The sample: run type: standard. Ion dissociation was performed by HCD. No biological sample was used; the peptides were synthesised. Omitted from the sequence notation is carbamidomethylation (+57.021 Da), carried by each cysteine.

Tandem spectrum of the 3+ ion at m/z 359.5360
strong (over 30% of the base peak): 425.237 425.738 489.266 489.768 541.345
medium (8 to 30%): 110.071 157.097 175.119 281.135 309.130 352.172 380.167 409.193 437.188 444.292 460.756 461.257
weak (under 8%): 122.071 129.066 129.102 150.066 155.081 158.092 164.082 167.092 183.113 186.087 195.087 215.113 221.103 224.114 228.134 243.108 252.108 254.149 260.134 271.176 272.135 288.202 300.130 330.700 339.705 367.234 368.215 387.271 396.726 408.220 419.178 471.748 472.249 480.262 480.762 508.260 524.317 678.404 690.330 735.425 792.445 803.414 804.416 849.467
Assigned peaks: {"y1": 175.119, "y2": 288.202, "y3": 387.271, "y4": 444.292, "y5": 541.345, "y5 2+": 271.176, "y6": 678.404, "y6 2+": 339.705, "y7": 735.425, "y7 2+": 368.215, "y8": 792.445, "y8 2+": 396.726, "y9": 849.467, "y9 2+": 425.237, "y10 2+": 460.756, "y11 2+": 489.266, "b2": 157.097, "b3": 228.134, "b9": 690.330, "y1-NH3": 158.092, "y5-NH3": 524.317, "a2": 129.102, "int GA": 129.066, "int PG": 155.081, "int GH-CO": 167.092, "int GAG": 186.087, "int GH": 195.087, "int GAGG": 243.108, "int GGH": 252.108, "int PGV": 254.149, "int GGGH": 309.130, "int PGVI": 367.234, "imm(H)": 110.071, "y9 2+ iso1": 425.738}
Possible peptides: {"VGAGGGHPGVIR": "99%"}
Mods: none; Molecular formula: C46H77N17O13; Calculated mass: 1075.5887 Da; Precursor error: -2.3 ppm; Bonds covered: 11 of 11; Order not fixed by the main ion series: none